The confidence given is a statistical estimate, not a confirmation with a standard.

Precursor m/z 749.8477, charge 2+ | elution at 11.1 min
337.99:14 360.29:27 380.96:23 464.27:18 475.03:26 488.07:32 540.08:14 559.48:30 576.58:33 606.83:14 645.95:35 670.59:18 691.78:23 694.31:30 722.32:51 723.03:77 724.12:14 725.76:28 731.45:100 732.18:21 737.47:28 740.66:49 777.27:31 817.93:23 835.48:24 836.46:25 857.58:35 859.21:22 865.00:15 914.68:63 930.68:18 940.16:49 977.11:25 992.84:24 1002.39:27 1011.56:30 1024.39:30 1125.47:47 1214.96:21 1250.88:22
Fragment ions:
360.29: y3
488.07: y4
722.32: y6
836.46: y7
1024.39: y9
1125.47: y10
606.83: y11^2+
475.03: b5
777.27: b8
940.16: b9
1011.56: b10
740.66: precursor-H2O^2+
What it could be:
1. SAQSTTSNYAQNAR, 99%
Mods: none
Elemental formula: C59H95N21O25
Monoisotopic mass: 1497.6808 Da
Share of listed intensity explained: 33%
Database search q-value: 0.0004
Taxon: Trichococcus patagoniensis
Observed mass: 1497.681 Da
Residues the ladder does not order: S1-Q3, T6-S7, N12-R14

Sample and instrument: Organism of origin: Trichococcus patagoniensis. Experimental condition: strain: DSM 18806T; material: cells; treatment: growth at 30 °C; extract: French press lysate, in-gel tryptic digest; fraction: gel slice c. Digestion protease: trypsin. The fragmentation method was CID, and the measurements were made on LTQ Orbitrap. MS2 resolution: low (0.5 m/z tolerance).